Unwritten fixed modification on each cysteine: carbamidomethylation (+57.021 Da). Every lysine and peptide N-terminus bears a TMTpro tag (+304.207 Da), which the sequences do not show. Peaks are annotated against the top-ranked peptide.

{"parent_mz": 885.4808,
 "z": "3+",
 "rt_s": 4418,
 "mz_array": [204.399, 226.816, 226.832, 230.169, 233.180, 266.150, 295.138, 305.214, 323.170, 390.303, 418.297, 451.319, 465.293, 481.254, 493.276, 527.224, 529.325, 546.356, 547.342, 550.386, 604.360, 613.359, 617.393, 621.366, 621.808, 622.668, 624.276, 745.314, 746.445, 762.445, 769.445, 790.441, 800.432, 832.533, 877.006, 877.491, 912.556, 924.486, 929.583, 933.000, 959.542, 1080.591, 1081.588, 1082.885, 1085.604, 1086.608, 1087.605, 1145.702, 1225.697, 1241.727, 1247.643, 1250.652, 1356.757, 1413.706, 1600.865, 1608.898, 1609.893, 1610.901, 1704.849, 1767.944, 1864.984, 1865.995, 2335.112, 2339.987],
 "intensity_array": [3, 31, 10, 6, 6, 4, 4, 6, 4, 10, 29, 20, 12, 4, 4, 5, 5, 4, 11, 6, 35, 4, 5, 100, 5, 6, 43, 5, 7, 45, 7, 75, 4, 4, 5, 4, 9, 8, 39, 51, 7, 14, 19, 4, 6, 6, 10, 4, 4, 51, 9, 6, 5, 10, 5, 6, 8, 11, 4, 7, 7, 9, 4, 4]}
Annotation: y4+ at 832.533; y5+ +P at 929.583; y5++ at 465.293; y6++ +Q at 529.325; y8+ +PS at 1241.727; y8++ at 621.366; y9+ +D at 1356.757; y11++ +GW at 800.432; y13+ +PA at 1767.944; y14+ +P at 1864.984; y14++ at 933.000; b1+ +I at 418.297; b2+ +E at 547.342; b3+ +G at 604.360; b4+ +W at 790.441; b10+ at 1413.706; y5-NH3+ at 912.556; y14-NH3++ at 924.486; a1+ at 390.303; a4+ at 762.445; internal PPA at 266.150; internal QPP at 323.170; internal PAGWD at 527.224; internal PPAGWD at 624.276; intact tag at 305.214; y14+ M+1 at 1865.995
Candidate peptides:
* IEGWPPAGWDPSQPPQKR 99%
Elemental formula: C110[13C]14H186N28[15N]4O32; Calculated monoisotopic mass: 2653.4262 Da; Explained intensity: 68%; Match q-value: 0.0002; Protein: DNA-directed RNA polymerase subunit alpha (rpoA, Q6MJ36); Organism: Bdellovibrio bacteriovorus; Measured neutral mass: 2653.421 Da; Order not shown by the fragments: P6-A7, G8-W9, P11-S12, P15-R18

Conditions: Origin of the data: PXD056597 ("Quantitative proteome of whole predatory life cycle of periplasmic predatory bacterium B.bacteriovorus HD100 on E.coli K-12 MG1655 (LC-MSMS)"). This one is from Bdellovibrio bacteriovorus HD100. Sample conditions: strain: HD100 and K-12 MG1655; material: cell pellet; genotype: wild type; medium: Ca/HEPES buffer. Digestion of the proteins employed trypsin. MS/MS acquired on Orbitrap Fusion Lumos.